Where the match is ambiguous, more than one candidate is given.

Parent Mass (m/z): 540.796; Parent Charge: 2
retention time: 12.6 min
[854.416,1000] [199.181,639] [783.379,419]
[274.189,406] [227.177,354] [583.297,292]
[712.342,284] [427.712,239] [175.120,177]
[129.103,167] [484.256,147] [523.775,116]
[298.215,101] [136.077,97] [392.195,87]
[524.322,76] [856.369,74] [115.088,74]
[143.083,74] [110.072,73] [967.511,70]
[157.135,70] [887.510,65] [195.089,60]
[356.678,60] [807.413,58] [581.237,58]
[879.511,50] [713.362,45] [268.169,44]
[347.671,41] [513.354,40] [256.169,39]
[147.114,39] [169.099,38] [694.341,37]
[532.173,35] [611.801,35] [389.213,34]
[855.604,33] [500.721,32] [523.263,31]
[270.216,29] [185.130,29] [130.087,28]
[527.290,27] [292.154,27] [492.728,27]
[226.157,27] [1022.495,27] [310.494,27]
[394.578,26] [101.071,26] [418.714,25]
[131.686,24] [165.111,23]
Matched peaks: 110.072 immonium H, 115.088 int AA-CO, 143.083 int AA, 157.135 int LA-CO, 175.120 y1, 185.130 int LA, 195.089 int GH, 199.181 a2, 227.177 b2, 256.169 int LAA, 270.216 a3, 274.189 y2, 292.154 y5 2+, 298.215 b3, 347.671 y6-H2O 2+, 356.678 y6 2+, 389.213 y3, 392.195 y7 2+, 418.714 y8-H2O 2+, 427.712 y8 2+, 484.256 y9 2+, 583.297 y5, 694.341 y6-H2O, 712.342 y6, 783.379 y7, 807.413 b8, 854.416 y8, 967.511 y9
Putative peptide: LLAAEGHDVR
Match probability: 99%
PTMs: none
Monoisotopic mass: 1079.5724 Da
Matched intensity: 79%
Bonds covered: 8 of 9
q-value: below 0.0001

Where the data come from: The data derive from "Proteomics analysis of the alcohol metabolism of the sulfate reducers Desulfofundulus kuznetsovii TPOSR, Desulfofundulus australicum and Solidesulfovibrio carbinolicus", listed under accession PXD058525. Mid-exponential cells pelleted, sonicated, reduced (DTT), urea-denatured, acrylamide-alkylated, protein aggregation capture on magnetic beads, on-bead trypsin digestion, C8 cleanup; label-free nLC-MS/MS on Orbitrap Exploris 480. Sample conditions: material: cells; genotype: wild type; treatment: electron donor: methanol; dose: 20 mM; medium: sulfate basal medium with cobalt and vitamin B12; time: mid-exponential phase. Digested with trypsin. Precursors were fragmented using HCD; instrument: Orbitrap Exploris 480.